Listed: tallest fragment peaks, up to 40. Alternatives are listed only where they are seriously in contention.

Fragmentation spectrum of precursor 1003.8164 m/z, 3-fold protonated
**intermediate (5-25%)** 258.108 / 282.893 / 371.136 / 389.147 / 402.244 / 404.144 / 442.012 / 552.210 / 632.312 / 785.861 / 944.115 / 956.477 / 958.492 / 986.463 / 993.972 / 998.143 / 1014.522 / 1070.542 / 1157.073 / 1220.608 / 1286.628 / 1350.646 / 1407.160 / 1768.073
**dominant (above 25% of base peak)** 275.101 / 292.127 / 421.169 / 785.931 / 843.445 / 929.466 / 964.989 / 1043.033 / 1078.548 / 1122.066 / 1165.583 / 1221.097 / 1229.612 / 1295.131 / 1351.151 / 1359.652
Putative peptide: YQEMQSSAGVAGDDLRNTKNEIAELNR (almost certain, 99%)
PTMs: none
Molecular formula: C123H201N39O47S
Calculated monoisotopic mass: 3008.4258 Da
Error: +0.5 ppm
Intensity explained: 91%
Bond coverage: 14 of 26
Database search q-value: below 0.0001
Protein: Keratin 5 (LOC115584555, A0A671UA90)
Protein's organism: Sparus aurata
Fragment annotation: [(402.244, "y3"), (958.492, "y8"), (785.931, "y13++"), (843.445, "y14++"), (929.466, "y16++"), (964.989, "y17++"), (1014.522, "y18++"), (1043.033, "y19++"), (1078.548, "y20++"), (1122.066, "y21++"), (1165.583, "y22++"), (1229.612, "y23++"), (1295.131, "y24++"), (1359.652, "y25++"), (292.127, "b2"), (421.169, "b3"), (552.210, "b4"), (956.477, "y17-NH3++"), (1157.073, "y22-NH3++"), (1220.608, "y23-H2O++"), (1221.097, "y23-NH3++"), (1286.628, "y24-NH3++"), (1350.646, "y25-H2O++"), (275.101, "b2-NH3"), (404.144, "b3-NH3"), (998.143, "precursor-NH3+++"), (258.108, "internal-QE"), (371.136, "internal-QEM-H2O"), (389.147, "internal-QEM"), (1351.151, "y25-H2O++ isotope")]

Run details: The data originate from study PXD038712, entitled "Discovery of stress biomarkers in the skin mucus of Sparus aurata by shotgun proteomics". The biological source of the sample is Sparus aurata. Experimental condition: material: skin mucus; treatment: hypoxia. Protease used: trypsin. MS/MS acquired on Q Exactive.